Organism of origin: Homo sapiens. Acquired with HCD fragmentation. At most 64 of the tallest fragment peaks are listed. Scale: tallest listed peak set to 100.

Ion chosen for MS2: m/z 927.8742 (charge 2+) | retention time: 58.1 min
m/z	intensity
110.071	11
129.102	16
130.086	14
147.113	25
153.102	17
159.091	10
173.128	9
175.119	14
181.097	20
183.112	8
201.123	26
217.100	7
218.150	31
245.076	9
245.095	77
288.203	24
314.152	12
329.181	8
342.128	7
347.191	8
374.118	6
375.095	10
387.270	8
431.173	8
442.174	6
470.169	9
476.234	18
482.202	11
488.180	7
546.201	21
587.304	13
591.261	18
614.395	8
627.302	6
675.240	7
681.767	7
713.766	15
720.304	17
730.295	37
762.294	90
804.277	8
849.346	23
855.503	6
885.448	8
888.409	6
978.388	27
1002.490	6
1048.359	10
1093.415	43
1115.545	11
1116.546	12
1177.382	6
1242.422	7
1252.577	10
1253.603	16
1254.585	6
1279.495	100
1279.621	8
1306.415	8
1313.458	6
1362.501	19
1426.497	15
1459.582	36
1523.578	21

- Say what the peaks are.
  y1 +K	147.113
y2 +A	218.150
y3 +E	347.191
y4 +E	476.234
y5 +D	591.261
y6 +E	720.304
y7 +E	849.346
y8 +E	978.388
y9 +D	1093.415
y10 +W	1279.495
y11++ +M[+15.9949]	713.766
y12 +P	1523.578
y12++	762.294
b2 +IS	201.123
y1-H2O	129.102
y1-NH3	130.086
y3-H2O	329.181
y11-CH4SO++	681.767
y12-CH4SO	1459.582
y12-CH4SO++	730.295
b2-H2O	183.112
b3-H2O	314.152
a2	173.128
PM[+15.9949]-CO internal	217.100
DE internal	245.076
PM[+15.9949] internal	245.095
DEE internal	374.118
PM[+15.9949]W internal	431.173
PM[+15.9949]WD internal	546.201
PM[+15.9949]WDE internal	675.240
immonium W	159.091

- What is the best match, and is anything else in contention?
  ISMPM[+15.9949]WDEEEDEEAK (high)